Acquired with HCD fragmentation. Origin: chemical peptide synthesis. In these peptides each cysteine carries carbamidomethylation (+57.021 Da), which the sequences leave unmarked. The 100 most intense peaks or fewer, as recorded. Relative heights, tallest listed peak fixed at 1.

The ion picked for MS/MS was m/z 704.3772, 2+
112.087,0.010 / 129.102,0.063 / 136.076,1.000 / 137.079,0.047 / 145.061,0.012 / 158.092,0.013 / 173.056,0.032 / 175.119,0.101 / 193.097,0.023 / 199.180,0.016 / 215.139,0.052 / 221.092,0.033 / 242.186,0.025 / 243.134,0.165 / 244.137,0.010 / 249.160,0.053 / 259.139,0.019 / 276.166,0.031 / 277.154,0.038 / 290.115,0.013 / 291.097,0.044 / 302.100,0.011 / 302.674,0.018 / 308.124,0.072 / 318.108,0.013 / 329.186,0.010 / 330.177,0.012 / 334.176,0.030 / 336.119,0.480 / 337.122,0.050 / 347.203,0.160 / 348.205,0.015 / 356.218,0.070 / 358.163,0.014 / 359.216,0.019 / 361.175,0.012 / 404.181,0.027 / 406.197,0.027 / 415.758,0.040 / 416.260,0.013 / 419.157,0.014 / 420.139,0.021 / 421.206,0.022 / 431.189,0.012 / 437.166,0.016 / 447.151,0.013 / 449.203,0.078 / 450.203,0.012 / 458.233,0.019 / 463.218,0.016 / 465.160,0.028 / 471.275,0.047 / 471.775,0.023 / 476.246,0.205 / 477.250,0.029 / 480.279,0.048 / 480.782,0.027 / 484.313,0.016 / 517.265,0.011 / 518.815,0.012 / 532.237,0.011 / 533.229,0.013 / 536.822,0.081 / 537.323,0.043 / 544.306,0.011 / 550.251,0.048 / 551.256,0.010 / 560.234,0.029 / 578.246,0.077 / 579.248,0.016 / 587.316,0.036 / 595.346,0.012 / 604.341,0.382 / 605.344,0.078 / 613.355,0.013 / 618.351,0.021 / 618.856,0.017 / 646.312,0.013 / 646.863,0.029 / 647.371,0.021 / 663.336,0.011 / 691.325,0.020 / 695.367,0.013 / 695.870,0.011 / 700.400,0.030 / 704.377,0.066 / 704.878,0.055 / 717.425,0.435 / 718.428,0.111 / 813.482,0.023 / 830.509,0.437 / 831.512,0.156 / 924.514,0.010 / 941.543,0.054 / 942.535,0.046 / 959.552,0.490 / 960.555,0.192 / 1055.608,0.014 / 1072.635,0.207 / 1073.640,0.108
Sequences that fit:
1. DGYLELLKEATR (prob. 0.99)
Molecular formula: C62H102N16O21 | Calculated monoisotopic mass: 1406.7405 Da | Mass error: -0.5 ppm | Explained intensity: 93% | Precursor neutral mass: 1406.740 Da
Peak labels: 175.119 y1; 276.166 y2; 347.203 y3; 476.246 y4; 604.341 y5; 717.425 y6; 359.216 y6++; 830.509 y7; 415.758 y7++; 959.552 y8; 480.279 y8++; 1072.635 y9; 536.822 y9++; 618.351 y10++; 646.863 y11++; 173.056 b2; 336.119 b3; 449.203 b4; 578.246 b5; 691.325 b6; 158.092 y1-NH3; 259.139 y2-NH3; 330.177 y3-NH3; 458.233 y4-H2O; 587.316 y5-NH3; 700.400 y6-NH3; 813.482 y7-NH3; 941.543 y8-H2O; 471.275 y8-H2O++; 1055.608 y9-NH3; 318.108 b3-H2O; 431.189 b4-H2O; 560.234 b5-H2O; 145.061 a2; 308.124 a3; 421.206 a4; 550.251 a5; 663.336 a6; 695.367 parent-H2O++; 704.377 parent++; 193.097 internal-GY-CO; 215.139 internal-LE-CO; 221.092 internal-GY; 242.186 internal-LK; 243.134 internal-LE; 249.160 internal-YL-CO; 277.154 internal-YL; 334.176 internal-GYL; 356.218 internal-LEL; 406.197 internal-YLE; 463.218 internal-GYLE; 484.313 internal-ELLK; 112.087 R-NH3 immonium; 136.076 Y immonium; 137.079 Y immonium isotope; 244.137 internal-LE isotope; 337.122 b3 isotope; 348.205 y3 isotope; 416.260 y7++ isotope; 450.203 b4 isotope; 471.775 y8-H2O++ isotope; 477.250 y4 isotope; 480.782 y8++ isotope; 537.323 y9++ isotope; 551.256 a5 isotope; 579.248 b5 isotope; 605.344 y5 isotope; 618.856 y10++ isotope; 695.870 parent-H2O++ isotope; 704.878 parent++ isotope; 718.428 y6 isotope; 831.512 y7 isotope; 960.555 y8 isotope; 1073.640 y9 isotope